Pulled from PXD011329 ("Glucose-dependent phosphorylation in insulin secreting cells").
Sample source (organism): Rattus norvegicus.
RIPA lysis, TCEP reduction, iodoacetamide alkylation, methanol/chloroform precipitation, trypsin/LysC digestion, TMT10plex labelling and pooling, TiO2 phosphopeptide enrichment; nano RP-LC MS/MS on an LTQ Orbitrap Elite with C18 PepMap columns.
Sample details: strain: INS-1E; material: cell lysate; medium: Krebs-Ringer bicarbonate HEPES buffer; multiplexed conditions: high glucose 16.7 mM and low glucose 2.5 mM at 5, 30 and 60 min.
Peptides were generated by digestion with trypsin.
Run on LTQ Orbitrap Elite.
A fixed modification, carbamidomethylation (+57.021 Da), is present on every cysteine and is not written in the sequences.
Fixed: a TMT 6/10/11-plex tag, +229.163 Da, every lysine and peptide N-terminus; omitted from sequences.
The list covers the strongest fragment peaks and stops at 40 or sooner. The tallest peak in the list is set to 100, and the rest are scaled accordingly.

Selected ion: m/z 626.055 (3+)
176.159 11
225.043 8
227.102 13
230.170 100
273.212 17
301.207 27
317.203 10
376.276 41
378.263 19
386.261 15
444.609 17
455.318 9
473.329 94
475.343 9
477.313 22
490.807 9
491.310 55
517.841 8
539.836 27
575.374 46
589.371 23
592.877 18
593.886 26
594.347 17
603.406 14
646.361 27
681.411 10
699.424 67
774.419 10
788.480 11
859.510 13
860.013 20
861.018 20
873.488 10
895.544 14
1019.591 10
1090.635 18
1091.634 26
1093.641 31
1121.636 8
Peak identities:
y1 +K: 376.276
y2 +P: 473.329
y4 +PE: 699.424
y6 +PV: 895.544
y8 +PE: 1121.636
y10^2+ +PK: 788.480
b1 +A: 301.207
b3^2+ +PK: 378.263
b5^2+ +PE: 491.310
b6^2+ +P: 539.836
b7^2+ +V: 589.371
y2-H2O: 455.318
y4-H2O: 681.411
a1: 273.212
PE internal: 227.102
cleaved tag: 230.170
Call: APKPEPVPEPK - 0.99
Modified residues: only the fixed ones | Formula: C79[13C]12H149N16[15N]3O22 | Explained intensity: 57% | Bonds covered: 7 of 10 | Residues the ladder does not order: P2-K3, P4-E5, P8-E9